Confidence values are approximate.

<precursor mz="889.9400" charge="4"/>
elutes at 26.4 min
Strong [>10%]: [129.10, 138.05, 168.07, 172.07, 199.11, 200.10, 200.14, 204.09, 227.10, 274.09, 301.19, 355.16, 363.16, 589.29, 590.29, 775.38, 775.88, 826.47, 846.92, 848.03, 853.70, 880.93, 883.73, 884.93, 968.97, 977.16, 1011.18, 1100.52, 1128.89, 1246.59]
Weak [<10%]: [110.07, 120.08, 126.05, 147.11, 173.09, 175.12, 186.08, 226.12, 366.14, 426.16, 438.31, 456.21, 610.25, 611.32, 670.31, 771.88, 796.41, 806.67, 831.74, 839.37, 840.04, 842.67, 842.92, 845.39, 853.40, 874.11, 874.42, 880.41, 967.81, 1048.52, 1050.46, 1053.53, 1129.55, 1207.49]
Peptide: GNPEQ[Deamidated]TPVLKPEEEAPAPEVGASKPEGIDSRPET
P(correct): 0.65
Also possible: GN[Deamidated]PEQTPVLKPEEEAPAPEVGASKPEGIDSRPET [0.15]; GNPEQTPVLKPEEEAPAPEVGASKPEGIDSRPET with an M+1 precursor [0.05]
Source protein: Vitronectin (VTN, P04004)
Measured neutral mass: 3555.731 Da
Peak labels (top candidate): 589.29 (y5), 874.42 (y8), 1100.52 (y10), 771.88 (y15²⁺), 884.93 (y17²⁺), 590.29 (y17³⁺), 968.97 (y19²⁺), 1246.59 (y24²⁺), 874.11 (y25³⁺), 977.16 (y28³⁺), 172.07 (b2), 775.38 (b14²⁺), 610.25 (b6-H2O), 1048.52 (b10-NH3), 438.31 (internal-PVLK)

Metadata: The biological material was derived from Homo sapiens. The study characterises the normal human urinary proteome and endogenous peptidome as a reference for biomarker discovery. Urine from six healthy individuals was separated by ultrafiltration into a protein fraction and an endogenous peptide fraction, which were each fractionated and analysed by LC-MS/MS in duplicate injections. Fragment ions were generated by HCD.